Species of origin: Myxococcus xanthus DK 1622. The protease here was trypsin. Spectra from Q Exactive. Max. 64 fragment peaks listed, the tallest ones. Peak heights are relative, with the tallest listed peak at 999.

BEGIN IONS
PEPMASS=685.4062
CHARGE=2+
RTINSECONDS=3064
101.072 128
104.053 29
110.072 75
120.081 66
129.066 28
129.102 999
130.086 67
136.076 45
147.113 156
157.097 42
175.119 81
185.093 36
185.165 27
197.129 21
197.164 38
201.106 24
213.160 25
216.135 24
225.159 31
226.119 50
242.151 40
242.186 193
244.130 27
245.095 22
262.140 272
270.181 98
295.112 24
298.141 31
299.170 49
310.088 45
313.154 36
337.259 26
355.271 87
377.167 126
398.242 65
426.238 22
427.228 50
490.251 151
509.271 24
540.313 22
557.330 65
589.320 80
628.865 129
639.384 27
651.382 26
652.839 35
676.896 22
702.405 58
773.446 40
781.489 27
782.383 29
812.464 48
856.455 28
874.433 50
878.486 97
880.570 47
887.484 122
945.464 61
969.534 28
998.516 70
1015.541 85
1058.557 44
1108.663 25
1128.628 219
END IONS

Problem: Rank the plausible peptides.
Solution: LKLQNALVIDDK 0.99

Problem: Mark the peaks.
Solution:
mz,ion
147.113,y1
262.140,y2
377.167,y3
490.251,y4
589.320,y5
702.405,y6
773.446,y7
887.484,y8
1015.541,y9
1128.628,y10
628.865,y11^2+
242.186,b2
355.271,b3
781.489,b7
880.570,b8
129.102,y1-H2O
130.086,y1-NH3
244.130,y2-H2O
998.516,y9-NH3
225.159,b2-NH3
337.259,b3-H2O
651.382,b6-NH3
676.896,prec-NH3^2+
185.165,int. LV-CO
213.160,int. LV
242.151,int. LQ
299.170,int. NAL
398.242,int. NALV
427.228,int. LQNA
101.072,Imm-Q
Probably mixed in: SPQLAGEMPAELK, charge 2, m/z 685.85; its peaks: b2 185.093, b3 313.154, b4 426.238, y5 557.330, y8 874.433, y10 1058.557